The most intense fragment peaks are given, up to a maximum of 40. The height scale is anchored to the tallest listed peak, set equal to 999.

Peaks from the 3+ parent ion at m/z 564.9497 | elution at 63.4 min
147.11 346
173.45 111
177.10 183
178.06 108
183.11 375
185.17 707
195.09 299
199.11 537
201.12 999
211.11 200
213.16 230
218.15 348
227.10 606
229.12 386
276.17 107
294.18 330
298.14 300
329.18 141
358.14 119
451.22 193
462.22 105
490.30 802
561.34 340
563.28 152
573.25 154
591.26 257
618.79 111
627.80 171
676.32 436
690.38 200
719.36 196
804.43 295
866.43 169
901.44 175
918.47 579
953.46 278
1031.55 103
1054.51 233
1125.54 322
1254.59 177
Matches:
  EVLPEATSFKEDEAK | 0.99
Monoisotopic mass: 1691.8254 Da
Cleavages seen: 12 of 14
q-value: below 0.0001
From protein: Ion-translocating oxidoreductase complex subunit G (rnfG, D5RF78)
Protein positions: 48-62
Matched peaks: [(147.11, "y1"), (199.11, "int PE-CO"), (201.12, "a2"), (211.11, "b2-H2O"), (218.15, "y2"), (227.10, "int PE"), (229.12, "b2"), (276.17, "int FK"), (298.14, "int PEA"), (329.18, "y3-H2O"), (451.22, "y12^3"), (462.22, "y4"), (563.28, "y10^2"), (573.25, "y5-H2O"), (591.26, "y5"), (618.79, "y11-H2O^2"), (627.80, "y11^2"), (676.32, "y12^2"), (719.36, "y6"), (866.43, "y7"), (953.46, "y8"), (1054.51, "y9"), (1125.54, "y10"), (1254.59, "y11")]
Probably co-isolated: VLNNEAPVFK, 2+, precursor 565.81. Ions: b2 213.16, y2 294.18, y4 490.30, y5 561.34, y6 690.38, y7 804.43, y8 918.47, y9 1031.55

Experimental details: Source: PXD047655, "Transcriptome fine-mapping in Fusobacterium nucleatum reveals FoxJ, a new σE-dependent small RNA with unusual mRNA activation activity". The analysed material came from Fusobacterium nucleatum subsp. nucleatum ATCC 23726. Sample details: strain: ATCC 23726; material: cells; genome: NZ_CP028109.1. The protease used was trypsin. Which instrument and fragmentation? Orbitrap Fusion and HCD.